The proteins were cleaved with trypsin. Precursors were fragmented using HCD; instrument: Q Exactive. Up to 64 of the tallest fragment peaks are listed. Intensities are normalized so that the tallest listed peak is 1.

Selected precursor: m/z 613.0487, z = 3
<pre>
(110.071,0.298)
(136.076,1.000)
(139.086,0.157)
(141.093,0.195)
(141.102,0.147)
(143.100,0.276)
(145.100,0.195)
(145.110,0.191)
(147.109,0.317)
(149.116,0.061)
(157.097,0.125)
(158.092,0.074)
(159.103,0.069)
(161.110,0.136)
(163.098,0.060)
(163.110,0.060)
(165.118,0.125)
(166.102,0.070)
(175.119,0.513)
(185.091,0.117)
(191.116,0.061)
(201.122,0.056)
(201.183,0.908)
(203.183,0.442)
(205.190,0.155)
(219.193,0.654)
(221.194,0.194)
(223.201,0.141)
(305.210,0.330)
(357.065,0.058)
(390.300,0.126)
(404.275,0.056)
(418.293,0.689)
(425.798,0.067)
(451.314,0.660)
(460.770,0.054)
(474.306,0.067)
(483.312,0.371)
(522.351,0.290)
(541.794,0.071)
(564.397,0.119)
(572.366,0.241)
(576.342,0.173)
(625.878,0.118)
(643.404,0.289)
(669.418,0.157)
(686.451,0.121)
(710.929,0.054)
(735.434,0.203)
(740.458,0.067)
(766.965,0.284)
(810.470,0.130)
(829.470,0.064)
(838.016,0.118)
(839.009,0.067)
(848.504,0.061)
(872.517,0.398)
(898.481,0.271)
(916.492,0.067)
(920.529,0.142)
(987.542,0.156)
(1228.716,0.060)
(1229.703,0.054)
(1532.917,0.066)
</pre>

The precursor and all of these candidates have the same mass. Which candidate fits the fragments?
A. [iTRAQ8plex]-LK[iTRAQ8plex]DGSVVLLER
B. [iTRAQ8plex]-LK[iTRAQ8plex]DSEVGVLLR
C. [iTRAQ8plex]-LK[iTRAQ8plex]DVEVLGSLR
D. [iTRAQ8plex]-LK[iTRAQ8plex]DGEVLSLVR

[iTRAQ8plex]-LK[iTRAQ8plex]DGEVLSLVR, candidate D. How many b and y ions does each candidate match? 6 for A, 6 for B, 6 for C and 10 for D.

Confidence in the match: high
Peak annotations: 158.092 -> y1-NH3, 175.119 -> y1, 305.210 -> cleaved tag, 390.300 -> a1, 418.293 -> b1, 425.798 -> b2(2+), 474.306 -> y4, 483.312 -> b3(2+), 576.342 -> b5(2+), 625.878 -> b6(2+), 669.418 -> y6-NH3, 686.451 -> y6, 872.517 -> y8, 987.542 -> y9